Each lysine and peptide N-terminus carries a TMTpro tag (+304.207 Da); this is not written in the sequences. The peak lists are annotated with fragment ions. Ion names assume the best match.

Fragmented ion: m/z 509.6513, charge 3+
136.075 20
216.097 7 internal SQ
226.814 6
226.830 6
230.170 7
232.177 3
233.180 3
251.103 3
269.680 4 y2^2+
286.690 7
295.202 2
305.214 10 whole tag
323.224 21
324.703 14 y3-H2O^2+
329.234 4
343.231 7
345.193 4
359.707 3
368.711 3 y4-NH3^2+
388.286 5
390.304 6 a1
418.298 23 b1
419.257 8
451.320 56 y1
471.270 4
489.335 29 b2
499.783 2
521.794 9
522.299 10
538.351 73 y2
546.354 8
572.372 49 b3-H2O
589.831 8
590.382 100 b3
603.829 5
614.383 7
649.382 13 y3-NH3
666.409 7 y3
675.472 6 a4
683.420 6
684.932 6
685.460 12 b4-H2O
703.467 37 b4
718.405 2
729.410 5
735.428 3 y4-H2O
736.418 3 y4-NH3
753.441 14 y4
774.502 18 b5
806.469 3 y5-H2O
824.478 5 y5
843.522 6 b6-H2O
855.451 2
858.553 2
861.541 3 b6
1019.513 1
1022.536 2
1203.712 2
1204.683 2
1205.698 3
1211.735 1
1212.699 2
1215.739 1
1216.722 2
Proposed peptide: IATIASQSK
Posterior probability: 99%
Also possible: none
Modifications: only the fixed ones
Formula: C55[13C]14H121N13[15N]4O20
Calculated mass: 1525.9325 Da
Precursor mass error: -0.3 ppm
Intensity explained: 71%
Cleavages seen: 8 of 8
Protein match: Putative lipoprotein (Bd0020, Q6MRQ4)
Taxon: Bdellovibrio bacteriovorus
Observed mass: 1525.932 Da
Residues the ladder does not order: none

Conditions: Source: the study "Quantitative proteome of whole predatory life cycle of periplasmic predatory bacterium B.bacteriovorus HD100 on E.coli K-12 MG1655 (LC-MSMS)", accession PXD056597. The sample was prepared from Bdellovibrio bacteriovorus HD100. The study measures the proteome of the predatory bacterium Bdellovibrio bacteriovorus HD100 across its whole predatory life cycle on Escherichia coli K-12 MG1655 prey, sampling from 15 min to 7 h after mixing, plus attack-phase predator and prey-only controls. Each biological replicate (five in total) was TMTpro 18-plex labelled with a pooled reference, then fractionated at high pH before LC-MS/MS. Recorded for this sample: strain: HD100 and K-12 MG1655; material: cell pellet; genotype: wild type; medium: Ca/HEPES buffer. Proteins were subjected to digestion with trypsin. Instrument: Orbitrap Fusion Lumos.